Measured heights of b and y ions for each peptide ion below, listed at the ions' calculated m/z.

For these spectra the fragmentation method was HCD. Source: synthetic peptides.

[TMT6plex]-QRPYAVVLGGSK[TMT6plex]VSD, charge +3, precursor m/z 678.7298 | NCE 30
472.78 30 b6²⁺
522.31 60 b7²⁺
578.86 50 b8²⁺
607.37 20 b9²⁺
679.39 999 b11²⁺
821.46 10 y6
878.48 50 y7
991.56 20 y8

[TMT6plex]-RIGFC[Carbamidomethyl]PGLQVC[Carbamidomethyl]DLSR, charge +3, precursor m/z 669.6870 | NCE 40
175.12 989 y1
193.64 100 b1²⁺
262.15 200 y2
278.69 70 b3²⁺
352.23 50 b4²⁺
375.24 969 y3
386.27 110 b1
432.24 440 b5²⁺
480.77 150 b6²⁺
490.26 210 y4
499.36 30 b2
509.28 999 b7²⁺
556.38 90 b3
565.82 440 b8²⁺
629.85 679 b9²⁺
650.29 579 y5
679.38 130 b10²⁺
703.45 170 b4
749.36 589 y6
816.91 350 b12²⁺
863.48 110 b5
877.42 529 y7
916.97 80 b14²⁺
990.50 260 y8
1017.55 340 b7
1047.53 350 y9
1130.63 160 b8
1144.58 549 y10
1258.69 80 b9

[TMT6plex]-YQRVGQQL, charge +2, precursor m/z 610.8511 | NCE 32
132.10 70 y1
260.16 290 y2
393.23 280 b1
417.25 160 b5²⁺
481.27 280 b6²⁺
521.29 180 b2
545.30 999 b7²⁺
677.39 130 b3
700.41 120 y6
828.47 370 y7
833.48 110 b5
961.54 130 b6

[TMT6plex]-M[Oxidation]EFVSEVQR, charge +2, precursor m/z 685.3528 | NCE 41
175.12 999 y1
303.18 140 y2
377.21 50 b1
402.25 460 y3
506.25 90 b2
531.29 150 y4
618.32 190 y5
717.39 150 y6
752.39 60 b4
839.42 50 b5
864.46 360 y7
968.46 70 b6
993.50 320 y8
1067.53 10 b7
1195.59 10 b8

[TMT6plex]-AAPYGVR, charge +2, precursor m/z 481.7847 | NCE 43
175.12 609 y1
274.19 30 y2
296.17 30 y5²⁺
301.21 380 b1
331.21 60 y3
372.24 999 b2
469.30 90 b3
494.27 30 y4
591.32 180 y5
632.36 200 b4
662.36 110 y6
689.38 420 b5